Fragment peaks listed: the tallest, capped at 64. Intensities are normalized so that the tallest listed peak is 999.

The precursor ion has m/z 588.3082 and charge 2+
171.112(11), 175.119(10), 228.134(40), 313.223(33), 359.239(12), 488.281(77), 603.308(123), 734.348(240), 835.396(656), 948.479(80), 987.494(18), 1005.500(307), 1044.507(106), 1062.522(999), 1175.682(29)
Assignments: 171.112 -> b(2)+, 175.119 -> y(1)+, 228.134 -> b(3)+, 359.239 -> y(3)+, 488.281 -> y(4)+, 603.308 -> y(5)+, 734.348 -> y(6)+, 835.396 -> y(7)+, 948.479 -> y(8)+, 987.494 -> y(9)-H2O+, 1005.500 -> y(9)+, 1044.507 -> y(10)-H2O+, 1062.522 -> y(10)+
Assignment: IGGLTMDELAR (99%)
Modifications: none
Monoisotopic mass: 1174.6016 Da
Precursor error: +0.2 ppm
Share of listed intensity explained: 98%
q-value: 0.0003
Protein's organism: Physcomitrium patens
Observed mass: 1174.602 Da

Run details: Sample: Physcomitrium patens. Digestion: trypsin. Acquisition instrument: LTQ Orbitrap Velos.